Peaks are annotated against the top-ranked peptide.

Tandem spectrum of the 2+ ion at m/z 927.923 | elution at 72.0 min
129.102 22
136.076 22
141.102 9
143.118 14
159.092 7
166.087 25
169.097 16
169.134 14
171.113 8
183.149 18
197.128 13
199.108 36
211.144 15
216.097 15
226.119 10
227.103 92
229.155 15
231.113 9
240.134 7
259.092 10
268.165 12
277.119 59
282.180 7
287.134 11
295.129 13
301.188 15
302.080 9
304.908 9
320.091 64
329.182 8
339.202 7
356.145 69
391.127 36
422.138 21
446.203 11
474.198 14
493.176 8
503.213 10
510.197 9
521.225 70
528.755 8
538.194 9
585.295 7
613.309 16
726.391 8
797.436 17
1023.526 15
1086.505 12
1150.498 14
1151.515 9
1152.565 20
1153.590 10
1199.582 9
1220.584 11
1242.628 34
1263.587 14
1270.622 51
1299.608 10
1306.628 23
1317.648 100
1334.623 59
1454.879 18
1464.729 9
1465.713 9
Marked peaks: 1317.648 = y11; 521.225 = y4; 356.145 = PEE internal; 320.091 = b3; 1334.623 = b12; 277.119 = y2-H2O; 1270.622 = b12-CH4SO; 391.127 = b4; 166.087 = y1; 1306.628 = a12; 613.309 = PPRFD internal; 1263.587 = b11; 474.198 = b5-CH4SO; 1150.498 = b10; 295.129 = y2; 1086.505 = b10-CH4SO; 1220.584 = y10; 503.213 = y4-H2O; 1199.582 = b11-CH4SO; 1464.729 = y12; 302.080 = b3-H2O; 538.194 = b5; 726.391 = PPRFDL internal; 282.180 = LAP internal
Candidate peptides:
  DGM[Oxidation]AFPPRFDLAPEEF | 99%
Molecular formula: C85H119N19O26S; Monoisotopic mass: 1853.8294 Da; Bond coverage: 9 of 15; Species: Hermetia illucens

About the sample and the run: The sample was taken from Hermetia illucens. Experimental condition: material: whole larvae; time: fifth-instar larvae, 24 h after challenge; treatment: untreated control; extract: 8 M urea lysate, ultrafiltration filtrate (peptides). Which protease was used? None; the peptides were measured undigested. The instrument was Q Exactive HF-X, and the fragmentation method was HCD.